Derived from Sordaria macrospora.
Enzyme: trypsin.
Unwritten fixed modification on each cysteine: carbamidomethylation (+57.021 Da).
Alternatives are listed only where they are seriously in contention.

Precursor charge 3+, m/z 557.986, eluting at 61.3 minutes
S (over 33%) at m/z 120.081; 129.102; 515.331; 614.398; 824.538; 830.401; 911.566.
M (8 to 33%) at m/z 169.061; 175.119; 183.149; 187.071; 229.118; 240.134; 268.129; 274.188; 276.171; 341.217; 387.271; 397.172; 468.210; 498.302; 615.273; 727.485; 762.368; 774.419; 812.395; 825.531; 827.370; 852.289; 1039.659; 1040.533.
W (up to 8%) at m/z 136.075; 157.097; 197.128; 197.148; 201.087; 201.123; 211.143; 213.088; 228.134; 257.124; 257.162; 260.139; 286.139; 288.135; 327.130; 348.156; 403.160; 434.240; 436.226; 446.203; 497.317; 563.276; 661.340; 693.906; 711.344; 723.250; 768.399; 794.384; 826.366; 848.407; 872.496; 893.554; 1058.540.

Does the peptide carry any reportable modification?
Negative.

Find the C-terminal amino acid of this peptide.
R (arginine).

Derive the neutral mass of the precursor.
From (m/z − 1.00728) × 3 we get 1670.936 Da.

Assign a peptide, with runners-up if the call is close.
1. EGVEAFKSPIVQLVR | firm, 99%

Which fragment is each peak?
120.081 → F immonium
129.102 → int GV-CO
157.097 → int GV
169.061 → b2-H2O
175.119 → y1
183.149 → int PI-CO
187.071 → b2
201.087 → int EA
201.123 → int VE-CO
211.143 → int PI
228.134 → int VQ
229.118 → int VE
257.162 → y2-NH3
268.129 → b3-H2O
274.188 → y2
276.171 → int FK
286.139 → b3
341.217 → int IVQ
348.156 → int EAF
387.271 → y3
397.172 → b4-H2O
434.240 → int AFKS
468.210 → b5-H2O
497.317 → y4-H2O
498.302 → y4-NH3
515.331 → y4
614.398 → y5
615.273 → b6-H2O
693.906 → y12 2+
727.485 → y6
824.538 → y7
830.401 → b8-H2O
848.407 → b8
893.554 → y8-H2O
911.566 → y8
1039.659 → y9
1040.533 → b10-H2O
1058.540 → b10

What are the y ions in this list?
y1, y2, y3, y4, y5, y6, y7, y8, y9 and y12.

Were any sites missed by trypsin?
1, C-terminal to K7.

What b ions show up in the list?
b2, b3, b8 and b10.

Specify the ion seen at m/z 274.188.
The ion y2 accounts for m/z 274.188: the last 2 residues (VR), charge 1+.